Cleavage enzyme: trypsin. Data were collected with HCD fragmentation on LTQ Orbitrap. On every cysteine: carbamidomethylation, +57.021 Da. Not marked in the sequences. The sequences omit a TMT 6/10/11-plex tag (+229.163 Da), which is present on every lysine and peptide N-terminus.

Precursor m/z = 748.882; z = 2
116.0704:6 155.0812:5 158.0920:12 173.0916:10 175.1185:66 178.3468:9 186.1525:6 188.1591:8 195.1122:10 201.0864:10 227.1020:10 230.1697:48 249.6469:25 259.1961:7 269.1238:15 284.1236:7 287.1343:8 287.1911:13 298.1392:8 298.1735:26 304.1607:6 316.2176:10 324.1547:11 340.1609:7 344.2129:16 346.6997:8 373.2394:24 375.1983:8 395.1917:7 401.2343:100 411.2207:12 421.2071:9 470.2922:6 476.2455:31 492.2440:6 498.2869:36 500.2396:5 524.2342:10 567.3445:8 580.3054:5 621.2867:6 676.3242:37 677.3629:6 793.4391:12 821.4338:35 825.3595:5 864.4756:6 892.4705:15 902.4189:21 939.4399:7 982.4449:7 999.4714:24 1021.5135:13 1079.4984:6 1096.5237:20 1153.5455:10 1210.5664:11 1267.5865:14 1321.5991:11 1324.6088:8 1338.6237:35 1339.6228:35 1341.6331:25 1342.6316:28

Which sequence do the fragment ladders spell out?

The precursor, m/z 748.882 with charge state 2+, has neutral mass 1495.749 Da.

y ladder, starting at 19.018 for water plus a proton, read from the C-terminus:
y1 175.1185: +156.1007 = R
y2 304.1607: +129.0422 = E
y3 375.1983: +71.0376 = A
y4 476.2455: +101.0472 = T
y6 676.3242: +200.0787 = possibly A + E (order not shown)
y8 902.4189: +226.0947 = possibly E + P (order not shown)
y9 999.4714: +97.0525 = P
y10 1096.5237: +97.0523 = P
y11 1153.5455: +57.0218 = G
y12 1210.5664: +57.0209 = G
The gap from the last y ion to the whole peptide (MH+) is 286.19, which corresponds to G with the terminal +229.16

Reading the b ions from the N-terminus, with a proton (1.007) as the start:
b1 287.1911: +286.1838 = G with the terminal +229.16
b2 344.2129: +57.0218 = G
b3 401.2343: +57.0214 = G
b4 498.2869: +97.0526 = P
b ion 821.4338: +323.1469 = possibly H + W (order not shown)
b ion 892.4705: +71.0367 = A
b ion 1021.5135: +129.0430 = E

So far the sequence reads GGGPP<226.0947>AETAER, with masses in place of the unread parts.

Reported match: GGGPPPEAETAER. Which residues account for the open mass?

226.0947: PE, 226.095 by calculation
Its calculated mass is 1495.747 Da, and the precursor gives 1495.749.

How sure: near certain
Fragment ions: 175.1185: y1, 304.1607: y2, 375.1983: y3, 476.2455: y4, 676.3242: y6, 902.4189: y8, 999.4714: y9, 500.2396: y9(2+), 1096.5237: y10, 1153.5455: y11, 1210.5664: y12, 287.1911: b1, 344.2129: b2, 401.2343: b3, 498.2869: b4, 821.4338: b7, 892.4705: b8, 1021.5135: b9, 158.0920: y1-NH3, 287.1343: y2-NH3, 982.4449: y9-NH3, 1079.4984: y10-NH3, 259.1961: a1, 316.2176: a2, 373.2394: a3, 470.2922: a4, 793.4391: a7, 864.4756: a8, 155.0812: int(GP), 173.0916: int(TA), 195.1122: int(PP), 201.0864: int(EA), 227.1020: int(PE), 298.1392: int(PEA), 324.1547: int(PPE), 395.1917: int(PPEA), 421.2071: int(PPPE), 492.2440: int(PPPEA), 524.2342: int(PPEAE), 621.2867: int(PPPEAE), 230.1697: cleaved tag